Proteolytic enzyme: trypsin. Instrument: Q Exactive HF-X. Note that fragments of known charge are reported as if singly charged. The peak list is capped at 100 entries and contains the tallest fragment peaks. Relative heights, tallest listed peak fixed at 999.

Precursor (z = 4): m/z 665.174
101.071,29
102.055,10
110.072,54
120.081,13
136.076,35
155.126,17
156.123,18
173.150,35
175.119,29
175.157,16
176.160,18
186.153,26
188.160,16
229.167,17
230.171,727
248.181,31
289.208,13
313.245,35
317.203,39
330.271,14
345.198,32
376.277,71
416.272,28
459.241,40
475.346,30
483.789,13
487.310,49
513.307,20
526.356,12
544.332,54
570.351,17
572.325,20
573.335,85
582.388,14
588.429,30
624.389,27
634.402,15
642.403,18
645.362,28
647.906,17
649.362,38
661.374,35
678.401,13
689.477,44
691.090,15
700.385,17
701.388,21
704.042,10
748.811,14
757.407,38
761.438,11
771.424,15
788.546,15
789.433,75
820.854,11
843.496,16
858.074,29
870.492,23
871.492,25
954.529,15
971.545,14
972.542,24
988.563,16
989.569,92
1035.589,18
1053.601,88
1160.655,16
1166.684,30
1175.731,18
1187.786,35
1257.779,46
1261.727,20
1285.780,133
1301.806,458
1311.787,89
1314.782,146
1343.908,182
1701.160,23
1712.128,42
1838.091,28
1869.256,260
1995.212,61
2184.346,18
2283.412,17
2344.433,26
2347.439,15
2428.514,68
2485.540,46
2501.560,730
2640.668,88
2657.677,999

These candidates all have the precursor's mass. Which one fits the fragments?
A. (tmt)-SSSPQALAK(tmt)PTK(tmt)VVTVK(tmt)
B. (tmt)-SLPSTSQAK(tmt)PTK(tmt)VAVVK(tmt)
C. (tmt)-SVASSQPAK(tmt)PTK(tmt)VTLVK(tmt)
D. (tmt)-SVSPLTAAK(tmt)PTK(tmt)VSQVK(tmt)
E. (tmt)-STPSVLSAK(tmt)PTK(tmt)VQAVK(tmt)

Option C.

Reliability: confident, 99%
Fragment annotation: y1 (376.277) | y2 (475.346) | y3 (588.429) | y4 (689.477) | y5 (788.546) | y8 (1343.908) | y9 (1701.160) | y11 (1869.256) | b1 (317.203) | b2 (416.272) | b3 (487.310) | b5 (661.374) | b6 (789.433) | b9 (1314.782) | b6-H2O (771.424) | a1 (289.208) | a6 (761.438) | precursor (2657.677) | Q immonium (101.071) | intact tag (230.171)